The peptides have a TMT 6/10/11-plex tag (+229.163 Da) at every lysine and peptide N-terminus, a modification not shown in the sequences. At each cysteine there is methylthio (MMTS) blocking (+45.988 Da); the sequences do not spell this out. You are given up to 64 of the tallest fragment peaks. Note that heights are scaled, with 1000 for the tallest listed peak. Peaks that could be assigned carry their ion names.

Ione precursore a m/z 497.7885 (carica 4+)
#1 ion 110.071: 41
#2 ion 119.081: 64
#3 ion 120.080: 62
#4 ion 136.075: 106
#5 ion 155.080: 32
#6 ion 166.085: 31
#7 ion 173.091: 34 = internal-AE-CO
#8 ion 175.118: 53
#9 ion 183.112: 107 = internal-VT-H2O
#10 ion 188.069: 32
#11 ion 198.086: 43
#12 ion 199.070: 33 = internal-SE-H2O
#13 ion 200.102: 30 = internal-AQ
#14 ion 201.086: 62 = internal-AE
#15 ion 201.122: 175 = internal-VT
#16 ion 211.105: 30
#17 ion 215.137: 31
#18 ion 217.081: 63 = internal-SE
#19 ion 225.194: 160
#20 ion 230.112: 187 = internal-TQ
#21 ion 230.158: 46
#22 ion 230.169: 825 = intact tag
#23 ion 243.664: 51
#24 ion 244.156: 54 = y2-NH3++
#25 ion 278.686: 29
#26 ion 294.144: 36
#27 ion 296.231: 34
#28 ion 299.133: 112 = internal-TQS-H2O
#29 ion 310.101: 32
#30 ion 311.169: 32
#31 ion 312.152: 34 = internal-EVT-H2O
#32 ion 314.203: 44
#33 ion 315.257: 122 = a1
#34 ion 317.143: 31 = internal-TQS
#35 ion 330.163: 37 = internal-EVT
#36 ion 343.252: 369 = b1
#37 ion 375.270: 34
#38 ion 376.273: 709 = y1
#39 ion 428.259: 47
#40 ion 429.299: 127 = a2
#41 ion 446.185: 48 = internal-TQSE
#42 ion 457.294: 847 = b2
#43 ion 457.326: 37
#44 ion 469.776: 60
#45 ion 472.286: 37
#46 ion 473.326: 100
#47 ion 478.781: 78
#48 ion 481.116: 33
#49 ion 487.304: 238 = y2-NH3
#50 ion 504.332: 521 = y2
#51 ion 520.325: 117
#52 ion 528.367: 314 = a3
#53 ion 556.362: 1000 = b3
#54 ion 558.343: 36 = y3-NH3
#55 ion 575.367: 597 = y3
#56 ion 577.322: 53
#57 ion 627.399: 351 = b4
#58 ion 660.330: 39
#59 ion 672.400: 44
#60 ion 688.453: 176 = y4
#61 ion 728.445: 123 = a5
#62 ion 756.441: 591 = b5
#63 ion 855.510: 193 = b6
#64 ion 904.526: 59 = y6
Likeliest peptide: LNVAEVTQSEIAQK
ID confidence: confident, 99%
Calculated monoisotopic mass: 1987.1356 Da | Intensity explained: 83% | Backbone bonds with an ion: 11 of 13 | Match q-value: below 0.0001

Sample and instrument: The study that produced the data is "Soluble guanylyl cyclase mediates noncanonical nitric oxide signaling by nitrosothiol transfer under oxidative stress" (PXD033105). Species in the dataset: Mus musculus and Rattus norvegicus. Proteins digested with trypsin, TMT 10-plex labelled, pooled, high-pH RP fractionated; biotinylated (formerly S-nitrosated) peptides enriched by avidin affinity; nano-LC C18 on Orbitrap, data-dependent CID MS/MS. Digestion: trypsin. The spectra were recorded on Q Exactive HF.